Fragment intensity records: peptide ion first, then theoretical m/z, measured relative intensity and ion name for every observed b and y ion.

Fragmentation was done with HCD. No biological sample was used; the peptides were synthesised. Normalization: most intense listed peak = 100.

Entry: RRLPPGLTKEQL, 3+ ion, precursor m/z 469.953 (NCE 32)
132.102 16 y1
157.108 6 b2^2
213.650 4 b3^2
260.160 7 y2
262.177 3 b4^2
310.703 2 b5^2
313.210 4 b2
339.214 8 b6^2
395.756 22 b7^2
443.256 4 y8^2
446.280 99 b8^2
491.782 7 y9^2
510.327 100 b9^2
517.298 2 y4
574.849 72 b10^2
618.346 7 y5
626.375 2 y11^2
638.878 19 b11^2
788.451 4 y7
790.505 2 b7
885.504 6 y8
982.557 2 y9

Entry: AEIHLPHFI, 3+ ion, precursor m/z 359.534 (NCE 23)
132.102 15 y1
201.087 31 b2
279.170 30 y2
382.216 100 y6^2
399.716 25 b7^2
416.229 23 y3
438.758 78 y7^2
451.230 22 b4
503.279 79 y8^2
513.282 87 y4
626.366 32 y5
763.425 15 y6

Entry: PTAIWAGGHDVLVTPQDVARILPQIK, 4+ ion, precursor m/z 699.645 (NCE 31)
147.113 16 y1
199.108 28 b2
260.197 11 y2
270.145 31 b3
356.242 2 y6^2
383.229 17 b4
446.227 5 b9^2
459.945 2 y12^3
485.308 22 y4
493.628 2 y13^3
503.741 41 b10^2
519.345 8 y9^2
553.275 23 b11^2
569.308 7 b5
598.392 2 y5
609.817 9 b12^2
640.345 5 b6
659.351 4 b13^2
681.397 10 y18^3
689.414 42 y12^2
700.404 100 y19^3
709.875 4 b14^2
719.411 11 y20^3
733.395 4 b21^3
739.938 32 y13^2
743.090 22 y21^3
789.472 33 y14^2
805.117 52 y22^3
842.811 23 y23^3
846.014 29 y15^2
866.490 50 y24^3
895.549 14 y16^2
900.173 38 y25^3
953.062 12 y17^2
1021.591 4 y18^2
1078.613 7 y20^2
1105.542 4 b11
1114.131 4 y21^2
1218.627 2 b12
1377.821 6 y12
1418.743 2 b14

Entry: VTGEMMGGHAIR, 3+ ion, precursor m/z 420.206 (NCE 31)
175.119 17 y1
201.123 18 b2
248.653 5 y4^2
277.164 3 y5^2
288.203 7 y2
305.675 13 y6^2
359.240 14 y3
371.195 23 y7^2
387.187 1 b4
436.715 26 y8^2
496.299 10 y4
501.236 6 y9^2
529.747 17 y10^2
553.320 15 y5
580.271 9 y11^2
610.342 100 y6
741.382 58 y7
872.423 26 y8
1001.466 2 y9
1058.487 2 y10

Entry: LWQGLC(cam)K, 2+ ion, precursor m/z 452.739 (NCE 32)
147.113 53 y1
300.171 54 b2
307.143 58 y2
396.197 11 y6^2
420.228 14 y3
428.229 8 b3
477.249 80 y4
605.308 100 y5
791.387 72 y6

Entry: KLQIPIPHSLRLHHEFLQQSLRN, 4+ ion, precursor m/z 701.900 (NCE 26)
133.061 100 y1
242.186 21 b2
370.245 14 b3
483.329 31 b4
489.278 18 y4
600.685 93 b15^3
617.337 32 y5
636.328 54 y10^2
649.707 31 b16^3
687.402 56 b17^3
704.712 86 y17^3
730.088 37 b18^3
745.395 37 y6
767.472 30 b13^2
774.757 91 y19^3
812.452 50 y20^3
855.138 25 y21^3
858.479 32 y7
892.833 26 y22^3
939.508 24 y15^2
1005.548 25 y8
1056.564 30 y17^2
1161.633 30 y19^2

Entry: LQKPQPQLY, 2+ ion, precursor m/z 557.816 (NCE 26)
182.081 31 y1
242.150 80 b2
295.165 35 y2
346.708 3 b6^2
370.245 11 b3
410.737 52 b7^2
423.224 3 y3
467.279 62 b8^2
501.274 7 y8^2
520.277 57 y4
595.356 41 b5
648.335 2 y5
692.409 19 b6
745.388 45 y6
820.468 58 b7
873.483 100 y7
933.552 27 b8
1001.541 15 y8

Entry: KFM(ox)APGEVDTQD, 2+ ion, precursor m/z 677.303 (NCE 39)
134.045 46 y1
262.103 51 y2
276.171 12 b2
324.662 2 b6^2
363.151 10 y3
389.184 7 b7^2
423.206 33 b3
494.243 80 b4
591.296 6 b5
648.317 27 b6
777.360 100 b7
860.363 4 y8
876.428 20 b8
991.455 24 b9

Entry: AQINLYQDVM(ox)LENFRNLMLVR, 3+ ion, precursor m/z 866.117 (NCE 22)
200.103 62 b2
313.187 18 b3
427.230 10 b4
540.314 15 b5
703.377 6 b6
776.410 9 y12^2
825.945 6 y13^2
883.458 26 y14^2
947.487 34 y15^2
1029.019 100 y16^2
1085.561 20 y17^2
1142.583 68 y18^2
1162.082 6 b19^2
1199.125 51 y19^2

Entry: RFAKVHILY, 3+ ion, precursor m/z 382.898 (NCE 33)
182.081 37 y1
295.165 7 y2
301.692 1 b5^2
304.177 4 b2
370.222 100 b6^2
375.214 4 b3
426.764 29 b7^2
483.306 2 b8^2
503.309 6 b4
602.377 5 b5
739.436 7 b6
852.520 2 b7

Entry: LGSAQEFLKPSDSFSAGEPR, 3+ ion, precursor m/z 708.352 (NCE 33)
171.113 33 b2
175.119 13 y1
258.145 19 b3
272.172 53 y2
329.182 6 b4
457.241 6 b5
458.236 25 y4
529.273 23 y5
575.262 18 y11^2
616.305 51 y6
639.310 28 y12^2
695.852 5 y13^2
733.352 11 b7
763.373 14 y7
769.386 14 y14^2
833.907 10 y15^2
850.405 23 y8
861.920 5 b17^2
897.936 8 y16^2
933.455 9 y17^2
965.432 11 y9
976.971 8 y18^2
1005.482 31 y19^2
1052.464 12 y10
1149.517 100 y11
1277.612 12 y12

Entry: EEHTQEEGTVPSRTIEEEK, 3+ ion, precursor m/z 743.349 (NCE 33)
147.113 49 y1
249.103 2 b4^2
259.092 8 b2
276.155 57 y2
396.151 65 b3
405.198 14 y3
497.199 19 b4
521.210 1 b9^2
534.241 9 y4
544.783 54 y9^2
594.317 11 y10^2
625.258 16 b5
644.841 2 y11^2
647.325 1 y5
673.352 30 y12^2
737.873 29 y13^2
748.372 2 y6
754.300 15 b6
791.361 4 b14^2
802.394 44 y14^2
847.903 13 b15^2
866.423 43 y15^2
883.343 12 b7
912.424 25 b16^2
916.947 100 y16^2
940.364 10 b8
976.945 27 b17^2
985.477 20 y17^2
991.505 6 y8
1088.558 98 y9
1140.480 7 b10
1187.627 7 y10
1288.674 3 y11
1345.696 9 y12
1474.738 4 y13
1603.781 2 y14

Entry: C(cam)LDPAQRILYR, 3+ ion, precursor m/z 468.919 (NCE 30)
175.119 3 y1
274.122 4 b2
338.182 1 y2
360.729 1 y5^2
389.149 4 b3
424.759 1 y6^2
451.266 1 y3
460.277 4 y7^2
508.804 100 y8^2
564.350 1 y4
566.317 27 y9^2
622.859 8 y10^2

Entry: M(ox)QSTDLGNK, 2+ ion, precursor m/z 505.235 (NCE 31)
147.113 21 y1
216.134 2 y4^2
261.156 12 y2
276.101 35 b2
318.177 51 y3
363.133 10 b3
431.261 53 y4
546.288 18 y5
579.208 7 b5
647.336 36 y6
734.368 100 y7
862.427 12 y8